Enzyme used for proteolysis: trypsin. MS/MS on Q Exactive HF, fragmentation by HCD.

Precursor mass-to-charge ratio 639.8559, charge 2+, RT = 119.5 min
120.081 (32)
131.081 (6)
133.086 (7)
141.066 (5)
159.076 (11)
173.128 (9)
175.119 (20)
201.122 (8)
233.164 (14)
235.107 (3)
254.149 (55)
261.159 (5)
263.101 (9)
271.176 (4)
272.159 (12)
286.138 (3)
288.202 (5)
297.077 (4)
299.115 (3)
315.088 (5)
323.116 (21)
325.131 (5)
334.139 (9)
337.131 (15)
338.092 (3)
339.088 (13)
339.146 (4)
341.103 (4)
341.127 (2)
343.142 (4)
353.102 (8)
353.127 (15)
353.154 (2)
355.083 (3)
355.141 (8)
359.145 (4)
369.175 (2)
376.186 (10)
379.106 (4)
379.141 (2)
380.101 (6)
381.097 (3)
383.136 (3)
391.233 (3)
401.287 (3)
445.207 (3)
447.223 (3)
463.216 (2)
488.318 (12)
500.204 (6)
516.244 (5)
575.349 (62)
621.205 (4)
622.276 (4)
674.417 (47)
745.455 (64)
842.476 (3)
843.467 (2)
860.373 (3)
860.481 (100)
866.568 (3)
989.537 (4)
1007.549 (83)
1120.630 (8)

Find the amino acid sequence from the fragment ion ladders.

A precursor at m/z 639.8559 with charge 2+ means a neutral mass of 1277.697 Da.

The y series is read from the C-terminus and starts from water plus a proton (19.018):
y1 175.119: +156.101 = R
y2 288.202: +113.083 = L/I
y3 401.287: +113.085 = L/I
y4 488.318: +87.031 = S
y5 575.349: +87.031 = S
y6 674.417: +99.068 = V
y7 745.455: +71.038 = A
y8 860.481: +115.026 = D
y9 1007.549: +147.068 = F
y10 1120.630: +113.081 = L/I
Last y -> MH+ (whole peptide): 158.07 = a mass that would fit A + S, or G + T

b series, reading in from the N-terminus, initial value a proton (1.007):
b2 159.076: +158.069 = a mass that would fit A + S, or G + T
b3 272.159: +113.083 = L/I

That gives (158.069 Da)LFDAVSSLLR; these steps do not settle the rest. L is written for L/I.

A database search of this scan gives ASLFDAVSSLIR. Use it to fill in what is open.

AS weighs 158.069, for the gap of 158.069.
The whole peptide comes to 1277.698 Da, against 1277.697 measured.

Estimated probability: 0.99
What each peak is: 175.119 -> y1 | 288.202 -> y2 | 401.287 -> y3 | 488.318 -> y4 | 575.349 -> y5 | 674.417 -> y6 | 745.455 -> y7 | 860.481 -> y8 | 1007.549 -> y9 | 1120.630 -> y10 | 159.076 -> b2 | 272.159 -> b3 | 271.176 -> y2-NH3 | 842.476 -> y8-H2O | 989.537 -> y9-H2O | 141.066 -> b2-H2O | 254.149 -> b3-H2O | 516.244 -> b5-H2O | 131.081 -> a2 | 173.128 -> int. SL-CO | 201.122 -> int. SL | 233.164 -> int. LF-CO | 235.107 -> int. FD-CO | 261.159 -> int. LF | 263.101 -> int. FD | 286.138 -> int. DAV | 334.139 -> int. FDA | 376.186 -> int. LFD | 447.223 -> int. LFDA | 463.216 -> int. SLFD | 120.081 -> imm. F